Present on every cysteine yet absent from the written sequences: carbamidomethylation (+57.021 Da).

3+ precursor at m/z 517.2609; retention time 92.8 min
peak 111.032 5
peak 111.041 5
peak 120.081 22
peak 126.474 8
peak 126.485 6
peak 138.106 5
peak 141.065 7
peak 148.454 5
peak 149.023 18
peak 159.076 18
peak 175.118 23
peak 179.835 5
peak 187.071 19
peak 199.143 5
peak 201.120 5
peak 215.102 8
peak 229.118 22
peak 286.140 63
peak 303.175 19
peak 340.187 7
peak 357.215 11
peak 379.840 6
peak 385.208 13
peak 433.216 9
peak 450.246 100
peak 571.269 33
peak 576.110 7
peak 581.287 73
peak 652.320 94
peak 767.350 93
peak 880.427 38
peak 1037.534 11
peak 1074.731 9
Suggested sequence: ADVVEGVIDAMFQR [almost certain]
Formula: C67H108N18O22S | Calculated mass: 1548.7606 Da | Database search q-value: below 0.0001 | Protein's organism: Sordaria macrospora | Residues whose order the peaks leave open: A1-D2, E5-G6
Matched peaks:
mz,ion
175.118,y1
303.175,y2
450.246,y3
581.287,y4
652.320,y5
767.350,y6
880.427,y7
187.071,b2
286.140,b3
385.208,b4
571.269,b6
433.216,y3-NH3
159.076,a2
199.143,int. VV
215.102,int. DV
229.118,int. VE
120.081,Imm-F

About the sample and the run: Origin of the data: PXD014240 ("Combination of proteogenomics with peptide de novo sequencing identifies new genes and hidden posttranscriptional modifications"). The sample was obtained from Sordaria macrospora. Experimental condition: strain: R19027 (wild type); genotype: wild type; genome: PRJNA391581; material: mycelium; time: 7 days; medium: BMM liquid medium; method: trypsin digestion, pH 8. The digest was prepared with trypsin.